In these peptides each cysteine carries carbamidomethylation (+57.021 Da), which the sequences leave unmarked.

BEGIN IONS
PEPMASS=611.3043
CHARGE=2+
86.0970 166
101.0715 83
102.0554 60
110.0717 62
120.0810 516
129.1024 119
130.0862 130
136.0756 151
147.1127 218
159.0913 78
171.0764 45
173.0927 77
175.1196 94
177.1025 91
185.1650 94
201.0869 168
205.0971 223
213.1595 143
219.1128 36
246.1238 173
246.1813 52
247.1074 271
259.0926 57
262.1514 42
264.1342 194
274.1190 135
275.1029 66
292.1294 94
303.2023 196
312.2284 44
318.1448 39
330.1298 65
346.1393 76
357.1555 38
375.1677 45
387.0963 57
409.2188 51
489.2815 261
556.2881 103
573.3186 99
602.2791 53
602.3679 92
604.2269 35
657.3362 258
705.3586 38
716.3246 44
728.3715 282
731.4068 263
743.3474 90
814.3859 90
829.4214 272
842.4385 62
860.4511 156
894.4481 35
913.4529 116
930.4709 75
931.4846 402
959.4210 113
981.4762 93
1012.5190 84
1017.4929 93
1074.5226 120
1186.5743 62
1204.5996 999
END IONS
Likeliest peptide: FGSTTATFFSR, probability 90%
Mods: none
Formula: C56H80N14O17
Precursor error: +9.4 ppm
Order not shown by the fragments: none
Peaks accounted for:
120.0810 → immonium F
728.3715 → y6
829.4214 → y7
657.3362 → y5
205.0971 → b2
264.1342 → a3
274.1190 → b3-18
1074.5226 → y10
556.2881 → y4
175.1196 → y1
292.1294 → b3
1017.4929 → y9
177.1025 → a2
930.4709 → y8
409.2188 → y3
375.1677 → b4-18
262.1514 → y2

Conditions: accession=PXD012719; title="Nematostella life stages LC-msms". Organism: Nematostella vectensis. Proteolysis was carried out with trypsin. Acquisition was done on Q Exactive. Peaks come from MaxQuant's processed lists, in which most multiply charged fragments are given as 1+.